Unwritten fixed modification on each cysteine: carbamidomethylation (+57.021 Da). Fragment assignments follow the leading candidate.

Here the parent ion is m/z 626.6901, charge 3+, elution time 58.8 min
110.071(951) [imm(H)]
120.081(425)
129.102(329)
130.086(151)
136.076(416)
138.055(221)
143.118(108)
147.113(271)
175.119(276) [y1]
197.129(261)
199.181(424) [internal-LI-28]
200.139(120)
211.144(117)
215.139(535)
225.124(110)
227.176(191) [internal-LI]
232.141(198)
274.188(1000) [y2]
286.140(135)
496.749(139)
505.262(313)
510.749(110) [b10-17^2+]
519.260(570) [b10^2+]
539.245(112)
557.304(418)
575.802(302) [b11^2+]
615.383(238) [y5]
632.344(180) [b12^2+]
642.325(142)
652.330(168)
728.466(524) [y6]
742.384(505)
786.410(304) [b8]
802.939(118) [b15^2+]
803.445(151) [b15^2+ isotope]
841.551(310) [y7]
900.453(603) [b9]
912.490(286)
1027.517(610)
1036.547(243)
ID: RLVSGGTDNHLILIDVR
Confidence: 65%
Not ruled out: RLVSGGTDNHLLLLDVR (confidence 25%)

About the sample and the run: The sample material stems from Dehalobacter restrictus. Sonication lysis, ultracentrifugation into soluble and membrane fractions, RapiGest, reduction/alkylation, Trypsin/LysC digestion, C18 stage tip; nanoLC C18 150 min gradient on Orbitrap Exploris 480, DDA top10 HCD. enzyme=trypsin. Fragment spectra were generated by HCD and measured on Orbitrap Exploris 480.